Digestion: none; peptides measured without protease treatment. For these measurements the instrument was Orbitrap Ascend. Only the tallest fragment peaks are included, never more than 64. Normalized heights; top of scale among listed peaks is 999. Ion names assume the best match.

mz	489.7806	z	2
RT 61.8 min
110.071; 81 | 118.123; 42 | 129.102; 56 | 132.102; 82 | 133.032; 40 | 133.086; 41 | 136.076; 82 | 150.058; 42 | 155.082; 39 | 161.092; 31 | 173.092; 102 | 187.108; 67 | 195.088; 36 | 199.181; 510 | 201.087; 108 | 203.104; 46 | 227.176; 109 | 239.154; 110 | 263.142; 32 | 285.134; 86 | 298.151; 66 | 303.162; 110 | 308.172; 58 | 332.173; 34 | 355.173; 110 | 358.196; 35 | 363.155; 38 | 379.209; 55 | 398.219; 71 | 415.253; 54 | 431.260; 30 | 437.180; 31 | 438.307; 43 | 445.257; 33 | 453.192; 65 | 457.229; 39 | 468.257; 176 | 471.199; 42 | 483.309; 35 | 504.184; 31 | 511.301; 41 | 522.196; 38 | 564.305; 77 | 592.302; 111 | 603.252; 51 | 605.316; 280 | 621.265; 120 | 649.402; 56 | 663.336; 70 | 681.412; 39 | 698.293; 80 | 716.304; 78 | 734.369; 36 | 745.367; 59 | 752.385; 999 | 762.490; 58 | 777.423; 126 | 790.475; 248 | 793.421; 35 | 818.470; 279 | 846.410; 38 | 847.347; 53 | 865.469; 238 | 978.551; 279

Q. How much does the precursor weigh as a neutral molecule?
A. The expression (m/z − 1.00728) × 2 evaluates to 977.547 Da.

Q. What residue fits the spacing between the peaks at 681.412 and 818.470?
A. The residue matching the gap of 137.058 is histidine (H), residue mass 137.059.

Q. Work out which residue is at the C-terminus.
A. Alanine, A.

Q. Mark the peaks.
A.
| m/z | ion |
|---|---|
| 110.071 | imm H |
| 161.092 | y2 |
| 195.088 | GH internal |
| 199.181 | a2 |
| 227.176 | b2 |
| 285.134 | FH internal |
| 298.151 | y3 |
| 303.162 | y6^2+ |
| 308.172 | HLG internal |
| 355.173 | y4 |
| 379.209 | LGHA internal |
| 398.219 | IFH internal |
| 445.257 | b8^2+ |
| 468.257 | y5 |
| 483.309 | a4 |
| 511.301 | b4 |
| 605.316 | y6 |
| 681.412 | b6 |
| 752.385 | y7 |
| 790.475 | a7 |
| 818.470 | b7 |
| 865.469 | y8 |
| 978.551 | precursor |

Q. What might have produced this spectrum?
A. IIFHLGHAA
Posterior probability: 99%

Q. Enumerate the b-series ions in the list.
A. b2, b4, b6, b7 and b8.

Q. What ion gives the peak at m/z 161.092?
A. The ion y2 gives the peak at m/z 161.092; it corresponds to the last 2 residues (AA), charge 1+.

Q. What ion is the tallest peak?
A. mz=752.385; ion=y7; description=the last 7 residues (FHLGHAA), charge 1+